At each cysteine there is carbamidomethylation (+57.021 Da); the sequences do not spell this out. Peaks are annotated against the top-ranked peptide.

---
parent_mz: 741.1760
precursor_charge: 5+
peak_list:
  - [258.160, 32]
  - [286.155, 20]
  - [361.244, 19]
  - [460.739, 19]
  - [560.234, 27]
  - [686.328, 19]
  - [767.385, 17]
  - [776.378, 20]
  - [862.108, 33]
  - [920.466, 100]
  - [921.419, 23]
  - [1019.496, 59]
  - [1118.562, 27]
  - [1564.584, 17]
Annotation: y3 +ITK = 361.244, y8 = 920.466, y8(2+) = 460.739, y23(3+) = 862.108, b6 = 686.328, b9 +YAV = 1019.496, b10 +V = 1118.562, int VW-28 = 258.160, int VW = 286.155, int PFEAD = 560.234
Plausible peptides:
1) INSAHYYAVVWVNGIHVVEHEGGHLPFEADITK (about even, 60%)

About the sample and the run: organism=Rattus norvegicus. Conditions of this sample: method: nanoLC-MS/MS, data-dependent acquisition, label-free. Digestion of the proteins employed trypsin.